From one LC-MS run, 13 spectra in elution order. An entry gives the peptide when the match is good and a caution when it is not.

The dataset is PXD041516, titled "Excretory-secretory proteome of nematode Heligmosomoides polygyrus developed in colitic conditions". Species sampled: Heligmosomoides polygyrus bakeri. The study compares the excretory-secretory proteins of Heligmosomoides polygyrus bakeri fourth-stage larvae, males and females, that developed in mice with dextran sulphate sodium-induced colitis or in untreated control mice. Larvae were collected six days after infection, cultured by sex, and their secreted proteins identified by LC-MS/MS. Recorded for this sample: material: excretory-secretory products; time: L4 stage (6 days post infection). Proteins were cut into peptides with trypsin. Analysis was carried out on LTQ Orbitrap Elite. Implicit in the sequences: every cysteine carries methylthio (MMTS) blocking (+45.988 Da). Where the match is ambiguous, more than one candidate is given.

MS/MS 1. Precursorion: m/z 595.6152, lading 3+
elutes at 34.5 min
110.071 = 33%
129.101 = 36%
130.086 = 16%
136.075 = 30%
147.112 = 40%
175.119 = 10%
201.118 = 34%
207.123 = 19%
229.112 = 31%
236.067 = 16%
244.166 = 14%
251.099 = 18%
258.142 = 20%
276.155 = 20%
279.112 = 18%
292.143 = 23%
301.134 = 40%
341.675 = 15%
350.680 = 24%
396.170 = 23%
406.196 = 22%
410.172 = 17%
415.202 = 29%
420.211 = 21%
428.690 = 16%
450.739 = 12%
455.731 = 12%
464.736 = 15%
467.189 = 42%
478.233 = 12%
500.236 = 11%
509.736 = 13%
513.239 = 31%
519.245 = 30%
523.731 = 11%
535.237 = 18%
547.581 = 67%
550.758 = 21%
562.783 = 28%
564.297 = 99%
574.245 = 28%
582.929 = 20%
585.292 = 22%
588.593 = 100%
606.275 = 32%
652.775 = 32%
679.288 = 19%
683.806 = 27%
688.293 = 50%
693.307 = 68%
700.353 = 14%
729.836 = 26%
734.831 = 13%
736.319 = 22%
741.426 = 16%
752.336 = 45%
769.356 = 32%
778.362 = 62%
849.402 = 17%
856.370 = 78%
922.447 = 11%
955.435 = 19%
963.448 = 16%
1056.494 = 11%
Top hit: LDPHGHATVYSADSGEK selected as M+1, very strong, 99%
PTMs: none | Cleavages seen: 11 of 16
Peak labels:
mz,ion
856.370,y8
693.307,y7
778.362,y15++
147.112,y1
129.101,y1-H2O
110.071,immonium H
606.275,y6
769.356,y15-H2O++
136.075,immonium Y
519.245,y15+++
415.202,b8++
729.836,y14++
292.143,int PHG
406.196,b8-H2O++
420.211,y4
276.155,y2
258.142,y2-H2O
955.435,y9
535.237,y5
130.086,y1-NH3
428.690,y8++
464.736,b9++
455.731,b9-H2O++
500.236,int PHGHA
1056.494,y10

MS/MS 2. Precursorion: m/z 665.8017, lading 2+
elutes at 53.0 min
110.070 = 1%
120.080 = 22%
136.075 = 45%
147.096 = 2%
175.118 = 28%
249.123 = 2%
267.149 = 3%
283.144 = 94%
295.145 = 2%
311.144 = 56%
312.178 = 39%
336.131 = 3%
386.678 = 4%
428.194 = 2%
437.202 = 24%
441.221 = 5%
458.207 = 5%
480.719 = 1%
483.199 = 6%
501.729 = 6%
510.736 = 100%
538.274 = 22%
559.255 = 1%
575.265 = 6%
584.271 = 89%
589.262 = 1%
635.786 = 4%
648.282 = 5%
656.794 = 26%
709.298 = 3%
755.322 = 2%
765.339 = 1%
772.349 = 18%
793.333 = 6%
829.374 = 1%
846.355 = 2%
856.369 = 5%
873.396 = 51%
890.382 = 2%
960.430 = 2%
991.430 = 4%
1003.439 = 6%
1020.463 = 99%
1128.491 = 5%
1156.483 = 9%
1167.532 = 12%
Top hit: YFFTN[-17.0265]HPEHR, moderate, 75%
Peak labels:
mz,ion
510.736,y8++
1020.463,y8
283.144,a2
584.271,y9++
873.396,y7
136.075,immonium Y
312.178,y2
175.118,y1
656.794,parent-H2O++
437.202,y7++
538.274,y4
120.080,immonium F
772.349,y6
1167.532,y9
1156.483,b9
501.729,y8-H2O++
1003.439,y8-NH3
483.199,int FTN[-17.0265]H
793.333,b6
575.265,y9-H2O++
1128.491,a9
441.221,y3
458.207,b3
856.369,y7-NH3
386.678,y6++
267.149,int FF-CO
336.131,int TN[-17.0265]H
295.145,int FF
428.194,y7-H2O++
890.382,b7
249.123,int FT
755.322,y6-NH3
559.255,b4
765.339,a6
110.070,immonium H

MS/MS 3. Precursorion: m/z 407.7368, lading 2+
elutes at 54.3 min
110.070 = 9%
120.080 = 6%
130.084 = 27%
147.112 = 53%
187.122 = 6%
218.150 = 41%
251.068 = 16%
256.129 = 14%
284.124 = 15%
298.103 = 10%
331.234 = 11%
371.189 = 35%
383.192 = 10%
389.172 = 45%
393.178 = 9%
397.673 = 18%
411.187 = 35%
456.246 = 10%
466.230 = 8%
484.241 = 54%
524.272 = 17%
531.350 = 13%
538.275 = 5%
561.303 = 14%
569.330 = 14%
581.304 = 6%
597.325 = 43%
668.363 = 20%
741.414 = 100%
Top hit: [+26.0157]-LESQIAK, strong, 85%
PTMs: an acetaldehyde adduct on the N-terminus | Cleavages seen: 3 of 6 | Protein match: Peptidase_M13_N domain-containing protein (HPBE_LOCUS21180, A0A183GFK3)
Peak labels:
mz,ion
484.241,b4
147.112,y1
597.325,b5
218.150,y2
130.084,y1-NH3
668.363,b6
569.330,a5
331.234,y3
456.246,a4
466.230,b4-H2O

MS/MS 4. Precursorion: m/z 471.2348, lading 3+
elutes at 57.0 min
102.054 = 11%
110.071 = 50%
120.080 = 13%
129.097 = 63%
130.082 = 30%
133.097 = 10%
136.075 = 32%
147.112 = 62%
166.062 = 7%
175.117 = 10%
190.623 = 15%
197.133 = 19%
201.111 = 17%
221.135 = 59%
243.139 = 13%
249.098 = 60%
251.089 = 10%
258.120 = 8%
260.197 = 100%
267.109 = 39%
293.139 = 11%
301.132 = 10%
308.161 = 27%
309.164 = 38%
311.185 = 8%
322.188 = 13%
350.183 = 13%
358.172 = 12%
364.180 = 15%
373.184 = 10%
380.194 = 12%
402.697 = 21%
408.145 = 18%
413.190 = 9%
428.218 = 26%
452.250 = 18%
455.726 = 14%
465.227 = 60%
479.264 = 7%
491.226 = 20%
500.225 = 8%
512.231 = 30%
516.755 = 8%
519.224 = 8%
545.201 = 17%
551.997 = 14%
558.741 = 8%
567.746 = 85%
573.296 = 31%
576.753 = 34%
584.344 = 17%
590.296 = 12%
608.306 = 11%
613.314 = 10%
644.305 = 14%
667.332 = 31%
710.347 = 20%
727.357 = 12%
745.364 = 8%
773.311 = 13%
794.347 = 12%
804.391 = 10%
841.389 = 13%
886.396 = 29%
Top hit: EHLEVHYQ[+0.9840]DLK, strong, 95%
PTMs: deamidation on Q8 | Cleavages seen: 7 of 10
Peak labels:
mz,ion
260.197,y2
567.746,b9-H2O++
147.112,y1
249.098,b2-H2O
465.227,parent-H2O+++
110.071,immonium H
267.109,b2
576.753,b9++
136.075,immonium Y
573.296,y9++
667.332,y5
428.218,y10+++
402.697,y6++
491.226,b4-H2O
545.201,int HYQ[+0.9840]D
364.180,b6-H2O++
590.296,b5-H2O
727.357,b6-H2O
380.194,b3
608.306,b5
102.054,a1
804.391,y6
301.132,int HY
373.184,b6++
516.755,y8++
745.364,b6
479.264,int HLEV

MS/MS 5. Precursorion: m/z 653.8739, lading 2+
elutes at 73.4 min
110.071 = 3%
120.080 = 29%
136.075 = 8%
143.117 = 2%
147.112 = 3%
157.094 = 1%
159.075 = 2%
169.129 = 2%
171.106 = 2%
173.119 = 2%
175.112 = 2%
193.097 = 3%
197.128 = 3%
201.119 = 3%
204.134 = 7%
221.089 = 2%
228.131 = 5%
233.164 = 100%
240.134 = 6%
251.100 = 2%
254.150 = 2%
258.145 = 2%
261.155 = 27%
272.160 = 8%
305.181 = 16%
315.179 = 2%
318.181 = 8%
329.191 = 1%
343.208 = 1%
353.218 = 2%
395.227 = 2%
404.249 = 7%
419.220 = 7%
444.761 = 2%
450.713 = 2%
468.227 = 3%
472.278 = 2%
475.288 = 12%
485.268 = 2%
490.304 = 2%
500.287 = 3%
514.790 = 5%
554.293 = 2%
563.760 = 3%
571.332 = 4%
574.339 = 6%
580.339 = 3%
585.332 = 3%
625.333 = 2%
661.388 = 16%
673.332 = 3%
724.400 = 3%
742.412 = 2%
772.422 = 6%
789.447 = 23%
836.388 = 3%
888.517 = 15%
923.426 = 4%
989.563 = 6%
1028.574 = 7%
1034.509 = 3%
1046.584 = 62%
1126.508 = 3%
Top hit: FIGTVQSVAVTGK, very strong, 99%
PTMs: none | Cleavages seen: 11 of 12 | Protein match: Transthyretin-like family protein (HPBE_LOCUS12857, A0A183FWM6)
Peak labels:
mz,ion
233.164,a2
1046.584,y11
120.080,immonium F
789.447,y8
305.181,y3
661.388,y7
888.517,y9
475.288,y5
272.160,int IGT
318.181,b3
204.134,y2
404.249,y4
1028.574,y11-H2O
989.563,y10
772.422,y8-NH3
240.134,int GTV-H2O
514.790,y11-H2O++
571.332,y12-H2O++
500.287,b5-H2O
147.112,y1
580.339,y12++
258.145,int GTV
444.761,y9++
159.075,int GT
254.150,int IGT-H2O
395.227,y8++

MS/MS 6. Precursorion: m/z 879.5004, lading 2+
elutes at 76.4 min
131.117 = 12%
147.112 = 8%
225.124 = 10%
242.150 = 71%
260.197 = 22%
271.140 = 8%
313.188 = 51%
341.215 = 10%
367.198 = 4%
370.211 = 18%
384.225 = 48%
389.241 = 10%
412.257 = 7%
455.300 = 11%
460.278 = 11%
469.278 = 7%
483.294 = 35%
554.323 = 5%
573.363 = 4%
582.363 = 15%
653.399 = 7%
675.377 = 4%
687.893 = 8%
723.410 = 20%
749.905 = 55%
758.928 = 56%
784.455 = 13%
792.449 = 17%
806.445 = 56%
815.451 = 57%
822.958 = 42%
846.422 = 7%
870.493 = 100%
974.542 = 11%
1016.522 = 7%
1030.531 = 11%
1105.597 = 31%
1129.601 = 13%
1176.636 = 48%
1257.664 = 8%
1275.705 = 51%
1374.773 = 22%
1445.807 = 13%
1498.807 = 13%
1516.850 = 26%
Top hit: none found

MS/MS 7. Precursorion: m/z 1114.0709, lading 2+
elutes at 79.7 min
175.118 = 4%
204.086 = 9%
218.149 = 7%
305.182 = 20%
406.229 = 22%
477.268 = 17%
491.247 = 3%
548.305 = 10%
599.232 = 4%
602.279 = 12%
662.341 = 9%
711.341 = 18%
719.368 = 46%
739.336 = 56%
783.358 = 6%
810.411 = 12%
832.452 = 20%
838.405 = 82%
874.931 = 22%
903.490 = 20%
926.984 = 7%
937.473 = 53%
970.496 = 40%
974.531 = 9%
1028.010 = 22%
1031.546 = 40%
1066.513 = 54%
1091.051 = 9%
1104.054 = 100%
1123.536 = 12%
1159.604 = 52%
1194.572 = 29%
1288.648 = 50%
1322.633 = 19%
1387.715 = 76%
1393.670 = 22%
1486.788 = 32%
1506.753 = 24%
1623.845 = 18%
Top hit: VADSTQHVVEGAGAAIGNAATSAK selected as M+2, strong, 90%
PTMs: none | Cleavages seen: 20 of 23 | Protein match: Senescence domain-containing protein (HPBE_LOCUS5590, A0A3P7XHG9)
Peak labels:
mz,ion
1104.054,parent-H2O++
838.405,b8
1387.715,y16
739.336,b7
1066.513,b10
937.473,b9
1159.604,y14
1288.648,y15
719.368,y8
1031.546,y12
970.496,y21++
1486.788,y17
1194.572,b12
1506.753,b16
406.229,y4
1028.010,y22++
874.931,b19++
1393.670,b15
832.452,y9
305.182,y3
903.490,y10
1322.633,b14
1623.845,y18
711.341,a7
477.268,y5
602.279,b6
810.411,a8
1123.536,b11
548.305,y6
974.531,y11
662.341,y7
218.149,y2
926.984,y20++

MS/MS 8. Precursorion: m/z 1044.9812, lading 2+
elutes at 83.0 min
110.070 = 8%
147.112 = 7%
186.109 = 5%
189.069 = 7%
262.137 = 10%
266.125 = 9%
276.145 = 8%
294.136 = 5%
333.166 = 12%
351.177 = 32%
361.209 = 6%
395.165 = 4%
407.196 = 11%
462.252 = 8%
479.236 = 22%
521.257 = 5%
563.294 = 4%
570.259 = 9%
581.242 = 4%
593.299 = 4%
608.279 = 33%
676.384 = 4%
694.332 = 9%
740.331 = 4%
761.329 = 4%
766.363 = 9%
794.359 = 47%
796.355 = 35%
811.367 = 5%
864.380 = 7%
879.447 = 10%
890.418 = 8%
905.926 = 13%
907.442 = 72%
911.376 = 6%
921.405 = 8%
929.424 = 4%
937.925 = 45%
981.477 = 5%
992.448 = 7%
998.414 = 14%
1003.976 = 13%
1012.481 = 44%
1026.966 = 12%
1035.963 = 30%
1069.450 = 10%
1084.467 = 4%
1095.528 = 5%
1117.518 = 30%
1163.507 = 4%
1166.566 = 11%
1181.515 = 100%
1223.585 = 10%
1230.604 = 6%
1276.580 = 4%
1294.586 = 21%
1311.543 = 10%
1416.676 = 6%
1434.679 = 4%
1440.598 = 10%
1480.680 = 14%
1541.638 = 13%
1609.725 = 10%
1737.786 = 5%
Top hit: NVHQEWLPGSEAM[+15.9949]MTVDK selected as M+1, strong, 90% or NVHQEWLPGSEAMM[+15.9949]TVDK selected as M+1, very weak, 5%
The fragments leave the site open.
PTMs: oxidation on M13 | Cleavages seen: 14 of 17 | Protein match: Rab proteins geranylgeranyltransferase component A (HPBE_LOCUS4509, A0A3P7XTD1)
Peak labels for the leading candidate:
mz,ion
1181.515,y11
907.442,b7
794.359,b6
937.925,y16++
1012.481,parent-CH4SO++
796.355,y14-H2O++
608.279,b5
351.177,b3
1035.963,parent-NH3++
1117.518,y11-CH4SO
479.236,b4
1480.680,y13
905.926,y16-CH4SO++
333.166,b3-H2O
1609.725,y14
262.137,y2
879.447,a7
766.363,a6
266.125,int HQ
110.070,immonium H
890.418,b7-NH3
462.252,y4
864.380,b15++
147.112,y1
1416.676,y13-CH4SO
1230.604,y12-CH4SO
361.209,y3
1737.786,y15
811.367,y7
395.165,int HQE
1163.507,y11-H2O
1084.467,y10
740.331,y6
593.299,y5
1276.580,y12-H2O

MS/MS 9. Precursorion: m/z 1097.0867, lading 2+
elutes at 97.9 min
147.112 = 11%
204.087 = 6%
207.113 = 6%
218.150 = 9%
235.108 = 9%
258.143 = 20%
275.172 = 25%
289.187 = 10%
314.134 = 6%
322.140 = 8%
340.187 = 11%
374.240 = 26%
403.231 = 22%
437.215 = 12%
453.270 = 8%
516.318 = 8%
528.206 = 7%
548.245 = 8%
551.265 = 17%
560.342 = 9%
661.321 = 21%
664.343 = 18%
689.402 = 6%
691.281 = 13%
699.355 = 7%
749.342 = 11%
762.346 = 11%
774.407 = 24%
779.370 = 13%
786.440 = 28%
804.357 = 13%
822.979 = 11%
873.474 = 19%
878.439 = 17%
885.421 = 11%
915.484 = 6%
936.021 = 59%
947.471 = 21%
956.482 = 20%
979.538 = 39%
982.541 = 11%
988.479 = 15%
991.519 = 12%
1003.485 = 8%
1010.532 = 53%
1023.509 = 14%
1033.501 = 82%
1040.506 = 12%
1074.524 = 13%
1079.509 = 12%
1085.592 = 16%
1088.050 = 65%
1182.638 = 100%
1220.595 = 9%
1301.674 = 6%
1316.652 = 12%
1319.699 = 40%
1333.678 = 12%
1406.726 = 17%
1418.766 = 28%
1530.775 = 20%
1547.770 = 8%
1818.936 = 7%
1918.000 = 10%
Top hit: AYSPELIVHPGLEPESVVQK selected as M+1, very strong, 99%
PTMs: none | Cleavages seen: 14 of 19 | Protein match: ATP-dependent (S)-NAD(P)H-hydrate dehydratase (HPBE_LOCUS4103, A0A183FD39)
Peak labels:
mz,ion
1182.638,y11
936.021,y17++
1010.532,b9
1319.699,y12
979.538,y18++
1418.766,y13
786.440,y7
374.240,y3
275.172,y2
774.407,b7
661.321,b6
258.143,y2-NH3
873.474,b8
1406.726,b13
1085.592,y10
982.541,a9
822.979,y15++
340.187,int PEL
147.112,y1
1918.000,b18
235.108,b2
560.342,y5
453.270,int PELI
322.140,b3
1818.936,b17
314.134,int SPE
207.113,a2
915.484,y8
689.402,int PELIVH
1301.674,y12-H2O

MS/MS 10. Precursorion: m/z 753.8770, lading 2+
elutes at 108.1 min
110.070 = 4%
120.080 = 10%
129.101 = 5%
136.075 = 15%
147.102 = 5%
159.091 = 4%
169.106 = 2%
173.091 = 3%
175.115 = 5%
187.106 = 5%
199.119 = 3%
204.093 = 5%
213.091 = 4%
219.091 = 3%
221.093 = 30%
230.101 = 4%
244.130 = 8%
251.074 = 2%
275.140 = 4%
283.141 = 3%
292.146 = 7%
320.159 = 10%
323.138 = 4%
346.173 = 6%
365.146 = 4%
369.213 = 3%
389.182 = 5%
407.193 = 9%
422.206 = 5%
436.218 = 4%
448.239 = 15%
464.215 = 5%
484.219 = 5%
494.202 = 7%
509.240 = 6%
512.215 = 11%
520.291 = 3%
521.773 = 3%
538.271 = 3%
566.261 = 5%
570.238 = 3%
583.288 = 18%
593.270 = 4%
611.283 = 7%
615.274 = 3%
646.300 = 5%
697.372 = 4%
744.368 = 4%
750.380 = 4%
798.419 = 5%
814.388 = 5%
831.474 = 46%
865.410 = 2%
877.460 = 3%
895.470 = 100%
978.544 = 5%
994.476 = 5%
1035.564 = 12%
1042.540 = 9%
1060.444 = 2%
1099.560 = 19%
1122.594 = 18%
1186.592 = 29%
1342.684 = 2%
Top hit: YGVSGFPTLYVM[+15.9949]R selected as M+1, very strong, 99%
PTMs: oxidation on M12 | Cleavages seen: 8 of 12 | Protein match: Protein disulfide-isomerase (HPBE_LOCUS6143, A0A183FHB8)
Peak labels:
mz,ion
895.470,y7
831.474,y7-CH4SO
221.093,b2
1186.592,y10
1099.560,y9
1122.594,y10-CH4SO
583.288,a6
448.239,y7++
136.075,immonium Y
1035.564,y9-CH4SO
320.159,b3
120.080,immonium F
1042.540,y8
407.193,b4
244.130,int GVS
611.283,b6
978.544,y8-CH4SO
798.419,y6
187.106,int VS
389.182,b4-H2O
464.215,b5
436.218,a5
697.372,y5
744.368,parent-H2O++
593.270,b6-H2O
521.773,y8++
520.291,y4-CH4SO
877.460,y7-H2O
1342.684,y12

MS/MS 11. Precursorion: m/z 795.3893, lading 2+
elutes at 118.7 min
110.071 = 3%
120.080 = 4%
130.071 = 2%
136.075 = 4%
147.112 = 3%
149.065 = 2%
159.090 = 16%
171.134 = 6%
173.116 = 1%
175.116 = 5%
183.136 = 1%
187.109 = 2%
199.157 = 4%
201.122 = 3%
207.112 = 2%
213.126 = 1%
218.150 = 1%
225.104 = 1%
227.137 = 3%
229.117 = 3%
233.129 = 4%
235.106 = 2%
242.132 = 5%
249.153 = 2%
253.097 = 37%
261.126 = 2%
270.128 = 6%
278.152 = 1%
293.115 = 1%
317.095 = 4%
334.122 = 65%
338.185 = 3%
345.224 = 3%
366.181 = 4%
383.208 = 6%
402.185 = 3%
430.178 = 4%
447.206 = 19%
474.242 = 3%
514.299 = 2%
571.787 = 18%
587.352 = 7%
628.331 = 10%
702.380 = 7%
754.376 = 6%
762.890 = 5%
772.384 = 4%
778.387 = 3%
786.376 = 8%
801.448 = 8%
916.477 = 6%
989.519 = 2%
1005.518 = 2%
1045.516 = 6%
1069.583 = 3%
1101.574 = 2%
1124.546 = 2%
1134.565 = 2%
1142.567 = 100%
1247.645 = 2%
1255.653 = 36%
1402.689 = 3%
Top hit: WM[+15.9949]LPEDVDLEAVR selected as M+1, very strong, 98%
PTMs: oxidation on M2 | Cleavages seen: 9 of 12 | Protein match: SHSP domain-containing protein (HPBE_LOCUS19214, A0A183GAY1)
Peak labels:
mz,ion
1142.567,y10
334.122,b2
1255.653,y11
447.206,b3
571.787,y10++
159.090,immonium W
628.331,y11++
786.376,parent-NH3++
801.448,y7
702.380,y6
587.352,y5
916.477,y8
383.208,b3-CH4SO
1045.516,y9
762.890,parent-CH4SO++
345.224,y3
229.117,int DL
201.122,int DL-CO
1402.689,y12
261.126,int M[+15.9949]L

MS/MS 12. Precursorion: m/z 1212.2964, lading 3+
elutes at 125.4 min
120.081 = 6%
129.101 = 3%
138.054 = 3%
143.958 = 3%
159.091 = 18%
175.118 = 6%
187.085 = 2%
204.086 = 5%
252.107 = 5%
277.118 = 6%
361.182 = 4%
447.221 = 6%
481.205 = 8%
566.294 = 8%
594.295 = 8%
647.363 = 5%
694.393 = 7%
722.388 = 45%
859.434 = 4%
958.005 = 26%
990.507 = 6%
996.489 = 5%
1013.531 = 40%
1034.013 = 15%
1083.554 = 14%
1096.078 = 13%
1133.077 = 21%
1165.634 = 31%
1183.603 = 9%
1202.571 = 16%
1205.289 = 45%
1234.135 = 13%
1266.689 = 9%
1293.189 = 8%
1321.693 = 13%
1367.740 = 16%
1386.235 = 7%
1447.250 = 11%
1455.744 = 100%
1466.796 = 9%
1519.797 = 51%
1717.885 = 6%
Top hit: KFEFGLPGNGPAQFNLPHDVVTTPTSGHLLVADR selected as M+3, strong, 90%
PTMs: none | Cleavages seen: 11 of 33 | Protein match: Peptidylglycine monooxygenase (HPBE_LOCUS11161, A0A3P7YI24)
Peak labels:
mz,ion
1455.744,y28++
722.388,b6
1205.289,parent-H2O+++
1165.634,y11
958.005,y18++
1133.077,b21++
1367.740,y13
1034.013,b19++
1083.554,b20++
1321.693,y25++
1234.135,b23++
1447.250,y28-NH3++
1183.603,b22++
1466.796,y14
1266.689,y12
1293.189,y24++
694.393,a6
175.118,y1
120.081,immonium F
277.118,int FE
1717.885,b16
990.507,b9
859.434,b16++
361.182,y3

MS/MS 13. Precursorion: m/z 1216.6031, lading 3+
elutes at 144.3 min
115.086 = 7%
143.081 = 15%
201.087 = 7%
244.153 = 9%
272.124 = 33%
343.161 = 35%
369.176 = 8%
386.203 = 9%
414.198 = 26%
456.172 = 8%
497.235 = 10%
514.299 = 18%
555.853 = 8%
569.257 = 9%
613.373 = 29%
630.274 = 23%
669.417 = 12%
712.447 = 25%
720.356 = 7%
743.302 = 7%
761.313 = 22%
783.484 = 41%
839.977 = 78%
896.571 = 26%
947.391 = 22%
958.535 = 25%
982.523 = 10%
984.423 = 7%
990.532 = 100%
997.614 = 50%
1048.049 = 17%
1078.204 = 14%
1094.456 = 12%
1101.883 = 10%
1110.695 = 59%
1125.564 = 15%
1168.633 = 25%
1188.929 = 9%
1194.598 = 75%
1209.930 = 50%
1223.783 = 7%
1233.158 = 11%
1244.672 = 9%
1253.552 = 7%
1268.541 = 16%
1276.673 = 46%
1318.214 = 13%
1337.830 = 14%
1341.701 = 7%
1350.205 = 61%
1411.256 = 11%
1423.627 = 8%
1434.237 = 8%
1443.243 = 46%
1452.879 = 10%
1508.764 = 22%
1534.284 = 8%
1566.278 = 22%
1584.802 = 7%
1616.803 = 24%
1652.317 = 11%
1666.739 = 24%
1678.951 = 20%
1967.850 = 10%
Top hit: AAEAATDMWFSELKDP[+15.9949]GMPEDNILTLAVVNRPK selected as M+2, strong, 85% or AAEAATDMWFSELKDPGM[+15.9949]PEDNILTLAVVNRPK selected as M+2, very weak, 15%
The fragments leave the site open.
PTMs: oxidation on P16 | Cleavages seen: 23 of 32 | Protein match: Venom allergen/ancylostoma secreted protein-like 3 isoform 1 (G4XWX0)
Peak labels for the leading candidate:
mz,ion
990.532,y18++
839.977,y15++
1350.205,y24++
1110.695,y10
1209.930,parent-H2O+++
997.614,y9
1443.243,y25++
1276.673,y23++
783.484,y7
343.161,b4
272.124,b3
613.373,y5
414.198,b5
896.571,y8
1168.633,y21++
712.447,y6
1616.803,y28++
1666.739,b15
630.274,b7
1566.278,y27++
947.391,b9
1508.764,y26++
761.313,b8
1678.951,y15
1048.049,y19++
1268.541,b23++
143.081,b2
1125.564,y30+++
1337.830,y12
669.417,y12++
1094.456,b10
1233.158,y22++
1652.317,y29++
497.235,b6-H2O
1967.850,b18
386.203,a5
569.257,int PEDNI
1423.627,b13
456.172,int PEDN
1434.237,y25-H2O++
555.853,y10++
1341.701,y24-NH3++
1223.783,y11
984.423,b18++
743.302,b8-H2O
201.087,int AE
115.086,a2